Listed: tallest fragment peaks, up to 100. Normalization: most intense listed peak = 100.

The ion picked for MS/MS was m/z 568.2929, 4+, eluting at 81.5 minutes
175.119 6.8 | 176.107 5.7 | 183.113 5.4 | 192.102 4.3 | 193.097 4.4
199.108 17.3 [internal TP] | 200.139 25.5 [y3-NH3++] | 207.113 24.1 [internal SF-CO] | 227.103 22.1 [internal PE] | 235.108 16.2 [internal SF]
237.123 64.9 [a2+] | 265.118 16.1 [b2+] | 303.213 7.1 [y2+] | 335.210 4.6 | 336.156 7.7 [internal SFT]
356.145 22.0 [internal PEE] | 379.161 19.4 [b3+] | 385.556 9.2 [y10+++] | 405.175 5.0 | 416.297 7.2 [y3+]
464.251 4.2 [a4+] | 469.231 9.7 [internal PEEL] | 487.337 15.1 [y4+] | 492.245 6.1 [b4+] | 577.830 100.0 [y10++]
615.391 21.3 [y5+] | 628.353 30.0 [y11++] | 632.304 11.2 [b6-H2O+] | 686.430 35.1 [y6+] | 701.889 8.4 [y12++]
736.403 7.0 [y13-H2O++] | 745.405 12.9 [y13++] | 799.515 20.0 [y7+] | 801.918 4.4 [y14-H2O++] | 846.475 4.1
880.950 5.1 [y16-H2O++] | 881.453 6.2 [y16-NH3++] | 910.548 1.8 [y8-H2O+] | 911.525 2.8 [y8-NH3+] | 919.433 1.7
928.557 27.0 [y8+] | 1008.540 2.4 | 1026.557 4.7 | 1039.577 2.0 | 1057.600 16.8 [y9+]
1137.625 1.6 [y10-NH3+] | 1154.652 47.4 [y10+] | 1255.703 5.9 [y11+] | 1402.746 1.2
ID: TYNISAMSFTPEELAQALRK
Chance of being right: 99%
Modified residues: none | Chemical formula: C100H160N26O32S | Calculated mass: 2269.1413 Da | Error: +0.5 ppm | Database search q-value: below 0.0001 | Protein match: L-threonine 3-dehydrogenase, mitochondrial (Tdh, Q8K3F7) | Observed mass: 2269.142 Da

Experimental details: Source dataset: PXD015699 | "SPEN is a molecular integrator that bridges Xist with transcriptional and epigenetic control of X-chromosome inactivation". Sample from Mus musculus. Recorded for this sample: material: nuclear extract; extract: GFP-trap immunoprecipitate. Enzyme: trypsin. The instrument in this experiment was Q Exactive HF-X; ions were fragmented by HCD.